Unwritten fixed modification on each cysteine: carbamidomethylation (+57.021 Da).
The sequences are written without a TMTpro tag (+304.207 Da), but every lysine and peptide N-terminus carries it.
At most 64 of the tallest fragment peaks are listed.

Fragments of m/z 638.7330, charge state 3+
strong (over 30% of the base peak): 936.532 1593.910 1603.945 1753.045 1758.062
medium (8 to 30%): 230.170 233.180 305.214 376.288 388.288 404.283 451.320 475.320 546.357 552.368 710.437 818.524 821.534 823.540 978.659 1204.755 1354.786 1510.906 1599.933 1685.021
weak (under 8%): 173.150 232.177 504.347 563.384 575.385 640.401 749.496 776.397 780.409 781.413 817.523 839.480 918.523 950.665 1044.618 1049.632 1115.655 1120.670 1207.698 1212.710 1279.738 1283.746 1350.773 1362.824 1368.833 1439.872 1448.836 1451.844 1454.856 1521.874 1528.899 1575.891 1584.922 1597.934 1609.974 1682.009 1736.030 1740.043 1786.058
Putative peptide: VAAKPEASTK
Conf.: 99%
Calculated mass: 1913.1767 Da; Mass error: +0.2 ppm; Explained intensity: 37%; Cleavages seen: 8 of 9; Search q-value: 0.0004; Protein: Trifunctional enzyme subunit alpha, mitochondrial (HADHA, A0A9F2NGY9); Observed mass: 1913.177 Da
Fragment annotation:
y1: 451.32
y2: 552.37
y4: 710.44
y5: 839.48
y6: 936.53
y7: 1368.83
y8: 1439.87
y9: 1510.91
b1: 404.28
b2: 475.32
b3: 546.36
b4: 978.66
b6: 1204.76
b8: 1362.82
y6-H2O: 918.52
a1: 376.29
a4: 950.67
int. AAK: 575.39
intact tag: 305.21

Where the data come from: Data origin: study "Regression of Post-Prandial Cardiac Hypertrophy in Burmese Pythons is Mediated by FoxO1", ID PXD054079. Derived from Python bivittatus. Sample conditions: material: heart ventricle tissue; mixed: pooled feeding timepoints (TMT multiplex). The protein sample was treated with trypsin for digestion. These spectra were measured on Q Exactive HF-X. The software merged each recognised isotope cluster into one peak at charge 1.